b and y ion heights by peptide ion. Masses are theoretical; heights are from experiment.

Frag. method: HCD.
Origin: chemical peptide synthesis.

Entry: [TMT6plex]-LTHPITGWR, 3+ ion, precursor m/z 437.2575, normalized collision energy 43
(729.4042,11) (y6)
(632.3515,27) (y5)
(581.3608,18) (b3)
(519.2674,62) (y4)
(444.3019,79) (b2)
(418.2197,14) (y3)
(361.1983,5) (y2)
(343.2543,100) (b1)
(291.1841,5) (b3 2+)
(175.1190,42) (y1)

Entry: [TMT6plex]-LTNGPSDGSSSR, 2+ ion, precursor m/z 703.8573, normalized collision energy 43
(1064.4603,11) (y11)
(963.4126,7) (y10)
(914.4781,13) (b7)
(849.3697,7) (y9)
(799.4511,4) (b6)
(792.3483,6) (y8)
(615.3663,16) (b4)
(608.2634,4) (y6)
(558.3448,17) (b3)
(493.2365,100) (y5)
(444.3019,13) (b2)
(349.1830,3) (y3)
(343.2543,32) (b1)
(262.1510,6) (y2)
(175.1190,31) (y1)

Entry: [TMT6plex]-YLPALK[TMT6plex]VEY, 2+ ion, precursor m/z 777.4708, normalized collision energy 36
(1161.7081,23) (y8)
(1048.6240,100) (y7)
(951.5712,7) (y6)
(880.5341,11) (y5)
(787.4915,14) (b5)
(767.4501,19) (y4)
(686.9338,29) (b8 2+)
(674.4075,14) (b4)
(622.4125,16) (b7 2+)
(603.3704,3) (b3)
(572.8784,28) (b6 2+)
(524.8157,2) (y7 2+)
(506.3176,71) (b2)
(393.2336,83) (b1)

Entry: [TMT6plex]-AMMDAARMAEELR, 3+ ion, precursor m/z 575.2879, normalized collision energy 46
(820.3895,10) (b6)
(775.3724,2) (b12 2+)
(749.3524,38) (b5)
(748.3658,36) (y6)
(718.8303,3) (b11 2+)
(678.3152,100) (b4)
(654.3090,16) (b10 2+)
(617.3253,24) (y5)
(589.7877,8) (b9 2+)
(581.2877,2) (y10 2+)
(563.2883,20) (b3)
(554.2692,3) (b8 2+)
(546.2882,9) (y4)
(523.7742,20) (y9 2+)
(488.7489,11) (b7 2+)
(488.2556,3) (y8 2+)
(432.2478,45) (b2)
(417.2456,13) (y3)
(301.2073,30) (b1)
(288.2030,70) (y2)
(175.1190,65) (y1)

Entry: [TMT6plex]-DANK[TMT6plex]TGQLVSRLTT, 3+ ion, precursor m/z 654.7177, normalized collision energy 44
(1173.6628,2) (b7)
(1075.6106,7) (y10)
(1045.6042,1) (b6)
(974.5629,11) (y9)
(917.5414,2) (y8)
(809.4779,5) (y13 2+)
(789.4828,5) (y7)
(773.9594,1) (y12 2+)
(736.9273,8) (b10 2+)
(716.9379,1) (y11 2+)
(693.4113,11) (b9 2+)
(676.3988,6) (y6)
(643.8771,33) (b8 2+)
(587.3350,100) (b7 2+)
(577.3304,7) (y5)
(530.2772,19) (b3)
(523.3057,28) (b6 2+)
(494.7950,15) (b5 2+)
(490.2984,4) (y4)
(459.2744,1) (y8 2+)
(444.2712,25) (b4 2+)
(416.2343,22) (b2)
(345.1971,90) (b1)
(334.1973,2) (y3)
(221.1132,13) (y2)
(120.0655,11) (y1)